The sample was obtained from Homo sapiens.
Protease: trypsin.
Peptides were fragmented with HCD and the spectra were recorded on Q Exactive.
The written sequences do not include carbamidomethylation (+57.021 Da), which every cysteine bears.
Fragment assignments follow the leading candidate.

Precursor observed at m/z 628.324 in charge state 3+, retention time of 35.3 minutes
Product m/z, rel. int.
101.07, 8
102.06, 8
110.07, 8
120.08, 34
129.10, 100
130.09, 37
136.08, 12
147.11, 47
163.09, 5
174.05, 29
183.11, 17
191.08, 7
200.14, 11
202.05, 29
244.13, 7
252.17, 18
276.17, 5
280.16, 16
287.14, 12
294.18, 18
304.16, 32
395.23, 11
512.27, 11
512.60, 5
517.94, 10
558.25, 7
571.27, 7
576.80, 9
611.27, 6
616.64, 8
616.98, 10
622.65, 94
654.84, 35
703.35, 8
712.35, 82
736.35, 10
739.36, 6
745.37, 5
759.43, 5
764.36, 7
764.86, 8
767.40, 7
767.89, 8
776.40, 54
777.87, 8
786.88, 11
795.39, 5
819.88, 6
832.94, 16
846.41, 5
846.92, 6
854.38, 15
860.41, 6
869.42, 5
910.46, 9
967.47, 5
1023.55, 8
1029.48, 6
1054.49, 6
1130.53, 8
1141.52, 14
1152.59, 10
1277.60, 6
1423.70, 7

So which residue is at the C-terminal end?
Lysine, i.e. K.

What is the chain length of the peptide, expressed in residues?
Peptide length = 15 residues.

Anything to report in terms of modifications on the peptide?
Yes, this peptide carries dioxidation on W1.

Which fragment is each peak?
* 102.06 = immonium E
* 120.08 = immonium F
* 129.10 = y1-H2O
* 130.09 = y1-NH3
* 147.11 = y1
* 191.08 = a1
* 244.13 = int. KD
* 276.17 = y2-H2O
* 294.18 = y2
* 304.16 = a2
* 395.23 = y3
* 512.27 = y8^2
* 517.94 = y13^3
* 558.25 = b4-NH3
* 576.80 = y9^2
* 622.65 = p-NH3^3
* 654.84 = y11^2
* 703.35 = y12-H2O^2
* 712.35 = y12^2
* 736.35 = b12-NH3^2
* 767.40 = y13-H2O^2
* 767.89 = y13-NH3^2
* 776.40 = y13^2
* 786.88 = b13-NH3^2
* 795.39 = b13^2
* 832.94 = y14^2
* 860.41 = b7
* 910.46 = y7
* 1023.55 = y8
* 1152.59 = y9
* 1423.70 = y12

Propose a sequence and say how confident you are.
W[Dioxidation]LKDGVELTREETFK (0.90)